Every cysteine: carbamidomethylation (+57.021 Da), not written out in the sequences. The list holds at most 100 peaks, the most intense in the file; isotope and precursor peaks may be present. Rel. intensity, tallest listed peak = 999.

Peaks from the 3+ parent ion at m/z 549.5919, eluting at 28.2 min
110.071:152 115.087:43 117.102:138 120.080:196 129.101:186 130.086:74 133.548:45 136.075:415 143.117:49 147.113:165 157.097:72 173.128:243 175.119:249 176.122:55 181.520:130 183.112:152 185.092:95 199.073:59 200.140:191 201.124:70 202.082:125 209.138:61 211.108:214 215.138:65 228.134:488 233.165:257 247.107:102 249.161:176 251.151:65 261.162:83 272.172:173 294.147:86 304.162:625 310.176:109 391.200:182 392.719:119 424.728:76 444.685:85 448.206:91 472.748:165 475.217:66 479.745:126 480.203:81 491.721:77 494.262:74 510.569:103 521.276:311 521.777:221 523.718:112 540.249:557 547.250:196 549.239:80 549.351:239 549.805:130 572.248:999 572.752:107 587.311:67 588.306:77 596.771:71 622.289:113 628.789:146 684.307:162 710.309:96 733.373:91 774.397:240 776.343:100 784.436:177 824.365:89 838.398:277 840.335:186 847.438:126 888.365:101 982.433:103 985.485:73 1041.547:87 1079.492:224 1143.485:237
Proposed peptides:
1. VQYLPSAGM(+15.99)HGADER 99%
Mods: oxidation on M9 | Formula: C69H107N21O24S | Theoretical neutral mass: 1645.7519 Da | Cleavages seen: 10 of 14 | Protein match: SPRY domain-containing protein (TGME49_293060, A0A125YSA5) | Location: 215-229 | Protein's organism: Toxoplasma gondii | Observed mass: 1645.754 Da
Peaks accounted for:
| m/z | ion |
|---|---|
| 110.071 | imm(H) |
| 136.075 | imm(Y) |
| 157.097 | internal PS-CO |
| 175.119 | y1+ |
| 176.122 | y1+ M+1 |
| 185.092 | internal PS |
| 200.140 | a2+ |
| 211.108 | b2-NH3+ |
| 228.134 | b2+ |
| 304.162 | y2+ |
| 391.200 | b3+ |
| 444.685 | y8++ |
| 448.206 | y9-CH4SO++ |
| 480.203 | y9++ |
| 491.721 | y10-CH4SO++ |
| 523.718 | y10++ |
| 540.249 | y11-CH4SO++ |
| 547.250 | y5+ |
| 572.248 | y11++ |
| 572.752 | y11++ M+1 |
| 628.789 | y12++ |
| 684.307 | y6+ |
| 824.365 | y8-CH4SO+ |
| 888.365 | y8+ |
| 982.433 | y10-CH4SO+ |
| 1079.492 | y11-CH4SO+ |
| 1143.485 | y11+ |

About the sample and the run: organism=Toxoplasma gondii ME49. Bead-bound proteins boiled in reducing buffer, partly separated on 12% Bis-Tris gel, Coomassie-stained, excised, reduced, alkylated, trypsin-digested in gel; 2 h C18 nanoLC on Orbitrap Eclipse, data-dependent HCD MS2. Recorded for this sample: strain: ME49; extract: in-gel tryptic digest. Protein digestion was performed with trypsin. Acquired on Orbitrap Eclipse.